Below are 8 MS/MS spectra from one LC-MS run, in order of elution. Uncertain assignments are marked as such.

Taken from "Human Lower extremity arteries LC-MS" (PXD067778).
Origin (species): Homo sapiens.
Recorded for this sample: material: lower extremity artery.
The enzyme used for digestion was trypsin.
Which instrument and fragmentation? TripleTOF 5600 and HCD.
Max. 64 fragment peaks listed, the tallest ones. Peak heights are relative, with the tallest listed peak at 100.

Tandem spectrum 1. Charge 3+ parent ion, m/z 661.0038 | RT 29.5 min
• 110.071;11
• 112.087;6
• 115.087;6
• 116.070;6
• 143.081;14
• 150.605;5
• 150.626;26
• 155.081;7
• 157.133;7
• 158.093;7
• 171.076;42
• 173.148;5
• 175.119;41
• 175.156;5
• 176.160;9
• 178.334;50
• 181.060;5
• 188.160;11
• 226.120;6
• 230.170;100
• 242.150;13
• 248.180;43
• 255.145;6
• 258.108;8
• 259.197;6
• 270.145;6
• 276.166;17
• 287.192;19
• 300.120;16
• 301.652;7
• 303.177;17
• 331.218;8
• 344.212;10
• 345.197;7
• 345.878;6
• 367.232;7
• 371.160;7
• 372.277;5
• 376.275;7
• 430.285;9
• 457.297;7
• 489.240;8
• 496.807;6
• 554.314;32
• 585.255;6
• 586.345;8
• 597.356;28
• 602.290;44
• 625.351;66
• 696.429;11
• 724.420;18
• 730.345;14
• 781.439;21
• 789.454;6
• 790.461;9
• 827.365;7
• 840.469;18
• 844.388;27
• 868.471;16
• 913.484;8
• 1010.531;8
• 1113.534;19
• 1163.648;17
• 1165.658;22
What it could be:
1. (tmt)-GPP(ox)GAVGSP(ox)GVNGAP(ox)GEAGR (prob. 70%)
Marked peaks:
• 110.071;11 ?
• 112.087;6 imm(R-NH3)
• 115.087;6 ?
• 116.070;6 ?
• 143.081;14 ?
• 150.605;5 ?
• 150.626;26 ?
• 155.081;7 ?
• 157.133;7 ?
• 158.093;7 y(1)-NH3
• 171.076;42 ?
• 173.148;5 ?
• 175.119;41 y(1)
• 175.156;5 ?
• 176.160;9 ?
• 178.334;50 ?
• 181.060;5 ?
• 188.160;11 ?
• 226.120;6 ?
• 230.170;100 cleaved tag
• 242.150;13 ?
• 248.180;43 ?
• 255.145;6 ?
• 258.108;8 internal GSP(ox)
• 259.197;6 a(1)
• 270.145;6 internal P(ox)GV
• 276.166;17 ?
• 287.192;19 b(1)
• 300.120;16 internal P(ox)GE
• 301.652;7 y(6)++
• 303.177;17 y(3)
• 331.218;8 ?
• 344.212;10 ?
• 345.197;7 ?
• 345.878;6 ?
• 367.232;7 ?
• 371.160;7 ?
• 372.277;5 ?
• 376.275;7 ?
• 430.285;9 ?
• 457.297;7 ?
• 489.240;8 y(5)
• 496.807;6 ?
• 554.314;32 b(4)
• 585.255;6 ?
• 586.345;8 ?
• 597.356;28 a(5)
• 602.290;44 y(6)
• 625.351;66 b(5)
• 696.429;11 a(6)
• 724.420;18 b(6)
• 730.345;14 y(8)
• 781.439;21 b(7)
• 789.454;6 ?
• 790.461;9 ?
• 827.365;7 y(9)-NH3
• 840.469;18 ?
• 844.388;27 y(9)
• 868.471;16 b(8)
• 913.484;8 ?
• 1010.531;8 ?
• 1113.534;19 y(12)
• 1163.648;17 ?
• 1165.658;22 ?

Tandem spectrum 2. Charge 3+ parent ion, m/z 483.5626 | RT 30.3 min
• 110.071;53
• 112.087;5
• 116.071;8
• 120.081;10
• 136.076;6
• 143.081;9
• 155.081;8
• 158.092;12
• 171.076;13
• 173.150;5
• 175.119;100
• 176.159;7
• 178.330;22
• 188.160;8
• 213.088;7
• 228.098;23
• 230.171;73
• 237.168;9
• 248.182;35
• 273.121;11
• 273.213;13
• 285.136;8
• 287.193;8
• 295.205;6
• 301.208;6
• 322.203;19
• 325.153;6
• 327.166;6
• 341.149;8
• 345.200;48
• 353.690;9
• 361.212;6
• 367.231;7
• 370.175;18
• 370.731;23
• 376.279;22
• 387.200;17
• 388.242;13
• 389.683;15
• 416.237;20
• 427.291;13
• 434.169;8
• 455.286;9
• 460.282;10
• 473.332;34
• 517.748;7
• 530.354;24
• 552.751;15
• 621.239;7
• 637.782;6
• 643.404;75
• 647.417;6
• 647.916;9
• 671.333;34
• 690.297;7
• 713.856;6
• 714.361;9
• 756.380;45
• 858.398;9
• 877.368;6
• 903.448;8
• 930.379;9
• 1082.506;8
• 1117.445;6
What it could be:
1. (tmt)-DAPQDFHPDR, carrying a sodium ion in place of a proton (+21.982 Da) at an undetermined site (prob. 90%)
Marked peaks:
• 110.071;53 imm(H)
• 112.087;5 imm(R-NH3)
• 116.071;8 ?
• 120.081;10 imm(F)
• 136.076;6 ?
• 143.081;9 ?
• 155.081;8 ?
• 158.092;12 y(1)-NH3
• 171.076;13 ?
• 173.150;5 ?
• 175.119;100 y(1)
• 176.159;7 ?
• 178.330;22 ?
• 188.160;8 ?
• 213.088;7 ?
• 228.098;23 ?
• 230.171;73 cleaved tag
• 237.168;9 ?
• 248.182;35 ?
• 273.121;11 y(2)-NH3
• 273.213;13 ?
• 285.136;8 ?
• 287.193;8 ?
• 295.205;6 ?
• 301.208;6 ?
• 322.203;19 ?
• 325.153;6 ?
• 327.166;6 y(5)-H2O++
• 341.149;8 ?
• 345.200;48 b(1)
• 353.690;9 ?
• 361.212;6 ?
• 367.231;7 ?
• 370.175;18 y(3)-NH3
• 370.731;23 ?
• 376.279;22 ?
• 387.200;17 y(3)
• 388.242;13 a(2)
• 389.683;15 ?
• 416.237;20 b(2)
• 427.291;13 ?
• 434.169;8 internal APQD(na)
• 455.286;9 ?
• 460.282;10 ?
• 473.332;34 ?
• 517.748;7 ?
• 530.354;24 ?
• 552.751;15 y(9)++
• 621.239;7 ?
• 637.782;6 b(9)++
• 643.404;75 ?
• 647.417;6 ?
• 647.916;9 ?
• 671.333;34 y(5)
• 690.297;7 ?
• 713.856;6 ?
• 714.361;9 ?
• 756.380;45 ?
• 858.398;9 ?
• 877.368;6 ?
• 903.448;8 ?
• 930.379;9 ?
• 1082.506;8 ?
• 1117.445;6 ?

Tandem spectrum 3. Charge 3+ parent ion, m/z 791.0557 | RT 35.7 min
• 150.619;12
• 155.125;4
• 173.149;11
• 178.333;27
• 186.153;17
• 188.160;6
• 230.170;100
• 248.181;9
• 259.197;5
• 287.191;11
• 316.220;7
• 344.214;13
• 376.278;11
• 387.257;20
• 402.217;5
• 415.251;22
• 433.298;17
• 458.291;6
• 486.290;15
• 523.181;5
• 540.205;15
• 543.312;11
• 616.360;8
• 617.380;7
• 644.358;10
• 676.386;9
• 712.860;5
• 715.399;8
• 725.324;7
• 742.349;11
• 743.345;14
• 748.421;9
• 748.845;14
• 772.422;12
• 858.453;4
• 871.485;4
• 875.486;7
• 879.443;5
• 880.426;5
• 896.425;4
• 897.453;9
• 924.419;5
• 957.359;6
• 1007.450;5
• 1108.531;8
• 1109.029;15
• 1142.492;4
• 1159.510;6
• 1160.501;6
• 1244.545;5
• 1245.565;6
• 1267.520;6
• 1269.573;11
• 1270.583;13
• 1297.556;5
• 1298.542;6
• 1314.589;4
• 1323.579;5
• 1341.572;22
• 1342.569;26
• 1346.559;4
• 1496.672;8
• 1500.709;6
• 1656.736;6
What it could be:
1. (tmt)-GGAAGTAGVGETGSGDQAGGEGK(tmt) with a sodium ion in place of a proton (+21.982 Da); the site is not settled (prob. 90%)
Marked peaks:
• 150.619;12 ?
• 155.125;4 ?
• 173.149;11 ?
• 178.333;27 ?
• 186.153;17 ?
• 188.160;6 ?
• 230.170;100 cleaved tag
• 248.181;9 ?
• 259.197;5 a(1)
• 287.191;11 b(1)
• 316.220;7 a(2)
• 344.214;13 b(2)
• 376.278;11 y(1)
• 387.257;20 a(3)
• 402.217;5 ?
• 415.251;22 b(3)
• 433.298;17 y(2)
• 458.291;6 a(4)
• 486.290;15 b(4)
• 523.181;5 ?
• 540.205;15 ?
• 543.312;11 b(5)
• 616.360;8 a(6)
• 617.380;7 ?
• 644.358;10 b(6)
• 676.386;9 y(5)
• 712.860;5 ?
• 715.399;8 b(7)
• 725.324;7 ?
• 742.349;11 ?
• 743.345;14 ?
• 748.421;9 ?
• 748.845;14 ?
• 772.422;12 b(8)
• 858.453;4 y(7)-NH3
• 871.485;4 b(9)
• 875.486;7 y(7)
• 879.443;5 ?
• 880.426;5 ?
• 896.425;4 ?
• 897.453;9 ?
• 924.419;5 ?
• 957.359;6 ?
• 1007.450;5 ?
• 1108.531;8 ?
• 1109.029;15 ?
• 1142.492;4 ?
• 1159.510;6 ?
• 1160.501;6 ?
• 1244.545;5 ?
• 1245.565;6 ?
• 1267.520;6 ?
• 1269.573;11 ?
• 1270.583;13 ?
• 1297.556;5 ?
• 1298.542;6 ?
• 1314.589;4 ?
• 1323.579;5 ?
• 1341.572;22 ?
• 1342.569;26 ?
• 1346.559;4 ?
• 1496.672;8 b(16)
• 1500.709;6 ?
• 1656.736;6 ?

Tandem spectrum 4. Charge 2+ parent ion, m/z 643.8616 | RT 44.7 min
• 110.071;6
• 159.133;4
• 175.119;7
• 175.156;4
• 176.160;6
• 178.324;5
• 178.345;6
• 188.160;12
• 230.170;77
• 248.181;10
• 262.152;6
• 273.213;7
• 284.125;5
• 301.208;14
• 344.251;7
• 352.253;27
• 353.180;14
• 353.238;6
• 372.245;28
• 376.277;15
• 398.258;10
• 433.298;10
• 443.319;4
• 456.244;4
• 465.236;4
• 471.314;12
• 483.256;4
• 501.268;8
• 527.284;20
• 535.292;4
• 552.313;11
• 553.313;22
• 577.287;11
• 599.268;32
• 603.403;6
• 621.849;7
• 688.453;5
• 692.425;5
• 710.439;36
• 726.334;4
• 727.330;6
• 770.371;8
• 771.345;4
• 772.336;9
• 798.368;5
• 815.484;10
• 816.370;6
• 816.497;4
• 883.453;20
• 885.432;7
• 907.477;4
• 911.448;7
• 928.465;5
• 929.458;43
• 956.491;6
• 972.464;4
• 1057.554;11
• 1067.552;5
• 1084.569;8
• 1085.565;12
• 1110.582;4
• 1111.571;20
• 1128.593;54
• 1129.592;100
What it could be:
1. (tmt)-TMDQALK(tmt) with a sodium ion in place of a proton (+21.982 Da); the site is not settled (prob. 40%)
Marked peaks:
• 110.071;6 ?
• 159.133;4 ?
• 175.119;7 ?
• 175.156;4 ?
• 176.160;6 ?
• 178.324;5 ?
• 178.345;6 ?
• 188.160;12 ?
• 230.170;77 cleaved tag
• 248.181;10 ?
• 262.152;6 ?
• 273.213;7 ?
• 284.125;5 ?
• 301.208;14 ?
• 344.251;7 ?
• 352.253;27 ?
• 353.180;14 ?
• 353.238;6 ?
• 372.245;28 ?
• 376.277;15 y(1)
• 398.258;10 ?
• 433.298;10 ?
• 443.319;4 ?
• 456.244;4 ?
• 465.236;4 ?
• 471.314;12 ?
• 483.256;4 ?
• 501.268;8 ?
• 527.284;20 ?
• 535.292;4 ?
• 552.313;11 ?
• 553.313;22 ?
• 577.287;11 ?
• 599.268;32 b(3)
• 603.403;6 ?
• 621.849;7 ?
• 688.453;5 y(4)
• 692.425;5 ?
• 710.439;36 ?
• 726.334;4 ?
• 727.330;6 b(4)
• 770.371;8 a(5)
• 771.345;4 ?
• 772.336;9 ?
• 798.368;5 b(5)
• 815.484;10 ?
• 816.370;6 ?
• 816.497;4 ?
• 883.453;20 a(6)
• 885.432;7 ?
• 907.477;4 ?
• 911.448;7 b(6)
• 928.465;5 ?
• 929.458;43 ?
• 956.491;6 y(6)
• 972.464;4 ?
• 1057.554;11 ?
• 1067.552;5 ?
• 1084.569;8 ?
• 1085.565;12 ?
• 1110.582;4 ?
• 1111.571;20 ?
• 1128.593;54 ?
• 1129.592;100 ?

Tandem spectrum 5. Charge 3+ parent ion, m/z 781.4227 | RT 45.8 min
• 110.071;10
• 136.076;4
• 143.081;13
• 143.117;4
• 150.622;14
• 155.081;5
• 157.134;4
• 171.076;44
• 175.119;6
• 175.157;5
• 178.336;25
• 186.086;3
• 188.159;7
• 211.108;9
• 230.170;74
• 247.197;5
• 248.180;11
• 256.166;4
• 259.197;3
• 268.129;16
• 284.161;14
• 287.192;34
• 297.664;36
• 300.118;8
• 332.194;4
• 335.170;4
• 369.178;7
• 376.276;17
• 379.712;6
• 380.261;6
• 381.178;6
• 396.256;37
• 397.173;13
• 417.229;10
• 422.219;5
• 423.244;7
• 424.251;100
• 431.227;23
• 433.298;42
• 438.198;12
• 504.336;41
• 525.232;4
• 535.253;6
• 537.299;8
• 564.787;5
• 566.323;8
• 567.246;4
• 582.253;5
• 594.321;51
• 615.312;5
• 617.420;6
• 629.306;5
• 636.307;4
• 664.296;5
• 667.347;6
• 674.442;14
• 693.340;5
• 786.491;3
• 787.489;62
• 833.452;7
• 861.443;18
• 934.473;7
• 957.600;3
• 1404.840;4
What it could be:
1. (tmt)-GHP(ox)GPP(ox)GPP(ox)GEQGLP(ox)GLAGK(tmt) (prob. 65%)
Marked peaks:
• 110.071;10 imm(H)
• 136.076;4 ?
• 143.081;13 internal P(ox)G-CO
• 143.117;4 ?
• 150.622;14 ?
• 155.081;5 internal GP
• 157.134;4 ?
• 171.076;44 internal P(ox)G
• 175.119;6 ?
• 175.157;5 ?
• 178.336;25 ?
• 186.086;3 internal QG
• 188.159;7 ?
• 211.108;9 internal PP(ox)
• 230.170;74 cleaved tag
• 247.197;5 ?
• 248.180;11 ?
• 256.166;4 ?
• 259.197;3 a(1)
• 268.129;16 internal P(ox)GP
• 284.161;14 internal GLP(ox)
• 287.192;34 b(1)
• 297.664;36 b(4)++
• 300.118;8 internal P(ox)GE
• 332.194;4 ?
• 335.170;4 ?
• 369.178;7 ?
• 376.276;17 y(1)
• 379.712;6 ?
• 380.261;6 ?
• 381.178;6 internal P(ox)GPP(ox)
• 396.256;37 a(2)
• 397.173;13 internal PP(ox)GE
• 417.229;10 ?
• 422.219;5 b(7)-H2O++
• 423.244;7 ?
• 424.251;100 b(2)
• 431.227;23 b(7)++
• 433.298;42 y(2)
• 438.198;12 internal P(ox)GPP(ox)G
• 504.336;41 y(3)
• 525.232;4 internal PP(ox)GEQ
• 535.253;6 internal P(ox)GPP(ox)GP
• 537.299;8 b(3)
• 564.787;5 b(10)++
• 566.323;8 a(4)
• 567.246;4 internal P(ox)GPP(ox)GE
• 582.253;5 internal PP(ox)GEQG
• 594.321;51 b(4)
• 615.312;5 ?
• 617.420;6 y(4)
• 629.306;5 b(11)++
• 636.307;4 ?
• 664.296;5 ?
• 667.347;6 ?
• 674.442;14 y(5)
• 693.340;5 b(12)++
• 786.491;3 ?
• 787.489;62 y(6)
• 833.452;7 a(7)
• 861.443;18 b(7)
• 934.473;7 ?
• 957.600;3 y(8)
• 1404.840;4 ?

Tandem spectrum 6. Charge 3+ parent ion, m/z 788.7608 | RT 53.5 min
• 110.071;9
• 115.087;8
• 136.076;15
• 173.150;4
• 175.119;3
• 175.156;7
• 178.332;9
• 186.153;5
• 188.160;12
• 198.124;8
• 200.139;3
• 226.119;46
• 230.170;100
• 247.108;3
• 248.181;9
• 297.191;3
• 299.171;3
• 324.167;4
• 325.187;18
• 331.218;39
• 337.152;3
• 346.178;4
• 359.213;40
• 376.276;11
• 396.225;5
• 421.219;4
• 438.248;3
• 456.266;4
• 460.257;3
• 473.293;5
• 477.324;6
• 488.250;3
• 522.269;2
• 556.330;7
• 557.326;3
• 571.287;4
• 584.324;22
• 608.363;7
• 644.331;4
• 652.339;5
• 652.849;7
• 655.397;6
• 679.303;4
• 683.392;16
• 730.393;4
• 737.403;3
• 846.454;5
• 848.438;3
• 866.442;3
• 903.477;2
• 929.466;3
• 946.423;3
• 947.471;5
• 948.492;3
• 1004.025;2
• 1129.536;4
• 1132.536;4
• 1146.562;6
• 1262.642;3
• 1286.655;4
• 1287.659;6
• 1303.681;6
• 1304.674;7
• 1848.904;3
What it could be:
1. (tmt)-EPQVYTLPPSREEMTK(tmt) via the M+1 peak (prob. 90%)
Marked peaks:
• 110.071;9 ?
• 115.087;8 ?
• 136.076;15 imm(Y)
• 173.150;4 ?
• 175.119;3 ?
• 175.156;7 ?
• 178.332;9 ?
• 186.153;5 ?
• 188.160;12 ?
• 198.124;8 ?
• 200.139;3 ?
• 226.119;46 ?
• 230.170;100 cleaved tag
• 247.108;3 ?
• 248.181;9 ?
• 297.191;3 ?
• 299.171;3 ?
• 324.167;4 ?
• 325.187;18 internal PQV
• 331.218;39 a(1)
• 337.152;3 ?
• 346.178;4 ?
• 359.213;40 b(1)
• 376.276;11 y(1)
• 396.225;5 ?
• 421.219;4 ?
• 438.248;3 b(2)-H2O
• 456.266;4 b(2)
• 460.257;3 ?
• 473.293;5 ?
• 477.324;6 y(2)
• 488.250;3 internal PQVY
• 522.269;2 ?
• 556.330;7 a(3)
• 557.326;3 ?
• 571.287;4 ?
• 584.324;22 b(3)
• 608.363;7 y(3)
• 644.331;4 ?
• 652.339;5 y(9)++
• 652.849;7 ?
• 655.397;6 a(4)
• 679.303;4 ?
• 683.392;16 b(4)
• 730.393;4 ?
• 737.403;3 y(4)
• 846.454;5 b(5)
• 848.438;3 y(5)-H2O
• 866.442;3 y(5)
• 903.477;2 ?
• 929.466;3 ?
• 946.423;3 ?
• 947.471;5 ?
• 948.492;3 ?
• 1004.025;2 ?
• 1129.536;4 ?
• 1132.536;4 ?
• 1146.562;6 ?
• 1262.642;3 ?
• 1286.655;4 y(9)-NH3
• 1287.659;6 y(9)-NH3 M+1
• 1303.681;6 y(9)
• 1304.674;7 y(9) M+1
• 1848.904;3 ?

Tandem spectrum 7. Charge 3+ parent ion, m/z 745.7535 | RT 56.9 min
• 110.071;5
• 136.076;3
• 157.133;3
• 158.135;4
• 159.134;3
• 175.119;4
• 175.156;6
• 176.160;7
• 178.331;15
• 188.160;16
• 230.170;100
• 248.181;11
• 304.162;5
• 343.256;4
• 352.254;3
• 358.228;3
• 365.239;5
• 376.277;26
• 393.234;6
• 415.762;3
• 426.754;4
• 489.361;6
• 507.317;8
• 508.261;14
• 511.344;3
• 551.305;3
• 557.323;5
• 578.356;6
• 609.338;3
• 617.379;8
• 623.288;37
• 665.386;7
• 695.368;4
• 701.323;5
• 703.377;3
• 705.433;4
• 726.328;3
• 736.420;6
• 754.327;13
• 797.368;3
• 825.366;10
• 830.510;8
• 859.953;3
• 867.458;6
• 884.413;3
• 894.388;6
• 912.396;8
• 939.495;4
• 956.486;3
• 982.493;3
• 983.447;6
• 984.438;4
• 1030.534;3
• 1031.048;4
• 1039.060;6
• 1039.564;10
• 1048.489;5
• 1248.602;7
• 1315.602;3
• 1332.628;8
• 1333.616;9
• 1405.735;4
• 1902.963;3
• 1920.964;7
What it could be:
1. (tmt)-QK(tmt)DYETATLSEIK(tmt) + a sodium ion in place of a proton (+21.982 Da) (site open) (prob. 40%)
Marked peaks:
• 110.071;5 ?
• 136.076;3 imm(Y)
• 157.133;3 ?
• 158.135;4 ?
• 159.134;3 ?
• 175.119;4 ?
• 175.156;6 ?
• 176.160;7 ?
• 178.331;15 ?
• 188.160;16 ?
• 230.170;100 cleaved tag
• 248.181;11 ?
• 304.162;5 ?
• 343.256;4 ?
• 352.254;3 ?
• 358.228;3 b(1)
• 365.239;5 ?
• 376.277;26 y(1)
• 393.234;6 ?
• 415.762;3 b(3)++
• 426.754;4 ?
• 489.361;6 y(2)
• 507.317;8 ?
• 508.261;14 ?
• 511.344;3 ?
• 551.305;3 ?
• 557.323;5 ?
• 578.356;6 ?
• 609.338;3 ?
• 617.379;8 ?
• 623.288;37 ?
• 665.386;7 ?
• 695.368;4 ?
• 701.323;5 ?
• 703.377;3 y(10)++
• 705.433;4 y(4)
• 726.328;3 ?
• 736.420;6 ?
• 754.327;13 ?
• 797.368;3 ?
• 825.366;10 ?
• 830.510;8 b(3)
• 859.953;3 ?
• 867.458;6 ?
• 884.413;3 ?
• 894.388;6 ?
• 912.396;8 ?
• 939.495;4 ?
• 956.486;3 ?
• 982.493;3 ?
• 983.447;6 ?
• 984.438;4 ?
• 1030.534;3 ?
• 1031.048;4 ?
• 1039.060;6 ?
• 1039.564;10 ?
• 1048.489;5 ?
• 1248.602;7 ?
• 1315.602;3 ?
• 1332.628;8 ?
• 1333.616;9 ?
• 1405.735;4 y(10)
• 1902.963;3 ?
• 1920.964;7 ?

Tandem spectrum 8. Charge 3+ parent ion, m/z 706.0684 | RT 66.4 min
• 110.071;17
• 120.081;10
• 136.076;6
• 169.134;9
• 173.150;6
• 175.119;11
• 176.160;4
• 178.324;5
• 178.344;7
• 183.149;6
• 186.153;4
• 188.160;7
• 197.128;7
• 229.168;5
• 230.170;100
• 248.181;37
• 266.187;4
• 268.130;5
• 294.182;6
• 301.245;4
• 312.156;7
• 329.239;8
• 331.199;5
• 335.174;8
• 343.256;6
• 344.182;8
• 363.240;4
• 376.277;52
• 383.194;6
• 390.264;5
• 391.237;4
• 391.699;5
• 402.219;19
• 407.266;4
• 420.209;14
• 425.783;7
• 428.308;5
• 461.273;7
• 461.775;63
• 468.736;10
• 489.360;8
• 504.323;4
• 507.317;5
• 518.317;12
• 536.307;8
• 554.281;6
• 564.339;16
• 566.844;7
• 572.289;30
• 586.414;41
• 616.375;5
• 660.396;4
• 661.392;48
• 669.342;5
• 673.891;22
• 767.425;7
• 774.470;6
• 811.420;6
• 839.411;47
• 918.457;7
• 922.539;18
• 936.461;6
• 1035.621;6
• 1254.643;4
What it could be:
1. (tmt)-GDP(ox)GPP(ox)GPPPVILPGMK(tmt) (prob. 75%)
Marked peaks:
• 110.071;17 ?
• 120.081;10 ?
• 136.076;6 ?
• 169.134;9 ?
• 173.150;6 ?
• 175.119;11 ?
• 176.160;4 ?
• 178.324;5 ?
• 178.344;7 ?
• 183.149;6 ?
• 186.153;4 ?
• 188.160;7 ?
• 197.128;7 ?
• 229.168;5 ?
• 230.170;100 cleaved tag
• 248.181;37 ?
• 266.187;4 ?
• 268.130;5 internal P(ox)GP
• 294.182;6 internal PPV
• 301.245;4 ?
• 312.156;7 ?
• 329.239;8 ?
• 331.199;5 y(4)++
• 335.174;8 ?
• 343.256;6 ?
• 344.182;8 ?
• 363.240;4 ?
• 376.277;52 y(1)
• 383.194;6 ?
• 390.264;5 ?
• 391.237;4 internal PPPV
• 391.699;5 ?
• 402.219;19 b(2)
• 407.266;4 internal PPVI
• 420.209;14 ?
• 425.783;7 ?
• 428.308;5 ?
• 461.273;7 ?
• 461.775;63 ?
• 468.736;10 ?
• 489.360;8 ?
• 504.323;4 ?
• 507.317;5 y(2)
• 518.317;12 ?
• 536.307;8 ?
• 554.281;6 b(4)-H2O
• 564.339;16 y(3)
• 566.844;7 ?
• 572.289;30 b(4)
• 586.414;41 ?
• 616.375;5 ?
• 660.396;4 ?
• 661.392;48 y(4)
• 669.342;5 b(5)
• 673.891;22 ?
• 767.425;7 ?
• 774.470;6 y(5)
• 811.420;6 a(7)
• 839.411;47 b(7)
• 918.457;7 b(8)-H2O
• 922.539;18 ?
• 936.461;6 b(8)
• 1035.621;6 ?
• 1254.643;4 ?